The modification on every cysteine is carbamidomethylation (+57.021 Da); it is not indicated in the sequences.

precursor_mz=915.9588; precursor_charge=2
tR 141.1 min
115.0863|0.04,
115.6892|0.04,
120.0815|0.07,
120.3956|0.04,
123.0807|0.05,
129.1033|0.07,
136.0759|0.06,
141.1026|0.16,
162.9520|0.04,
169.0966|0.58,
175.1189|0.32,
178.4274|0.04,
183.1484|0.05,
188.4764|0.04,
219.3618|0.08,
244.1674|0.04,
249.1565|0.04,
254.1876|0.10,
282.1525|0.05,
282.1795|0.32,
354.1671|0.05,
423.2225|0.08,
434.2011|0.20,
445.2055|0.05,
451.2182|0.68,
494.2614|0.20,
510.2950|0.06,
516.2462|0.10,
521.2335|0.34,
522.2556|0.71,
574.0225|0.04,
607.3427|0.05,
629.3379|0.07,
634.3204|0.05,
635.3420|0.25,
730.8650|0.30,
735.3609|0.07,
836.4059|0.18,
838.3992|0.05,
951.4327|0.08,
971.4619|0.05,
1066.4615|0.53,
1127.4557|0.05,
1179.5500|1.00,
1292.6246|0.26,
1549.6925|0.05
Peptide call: QELPAILDDTTLSGSDR [99%]
Mods: none | Chemical formula: C76H127N21O31 | Calculated mass: 1829.9007 Da | Error: +1.3 ppm | Matched intensity: 79% | Bonds covered: 11 of 16 | Protein: Condensin complex subunit 1 (NCAPD2, Q15021) | Location: 94-110 | Organism: Homo sapiens | Observed mass: 1829.903 Da | Residues whose order the peaks leave open: Q1-L3, P4-A5, G14-D16
Identified fragments: [(141.10, "int PA-CO"), (169.10, "int PA"), (175.12, "y1"), (282.18, "int LPA"), (354.17, "b3-NH3"), (434.20, "y4"), (451.22, "b4-NH3"), (510.30, "int PAILD"), (521.23, "y5"), (522.26, "b5-NH3"), (634.32, "y6"), (635.34, "b6-NH3"), (730.87, "y14++"), (735.36, "y7"), (836.41, "y8"), (951.43, "y9"), (1066.46, "y10"), (1179.55, "y11"), (1292.62, "y12")]

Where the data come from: The origin of the sample is Homo sapiens. The sample: strain: primary erythroid progenitor (CFU-E) cells; material: whole cell lysate; clinical group: healthy donor; treatment: unstimulated, growth factor deprived; method: label-free LC-MS/MS, Q Exactive. Fragmentation mode: HCD.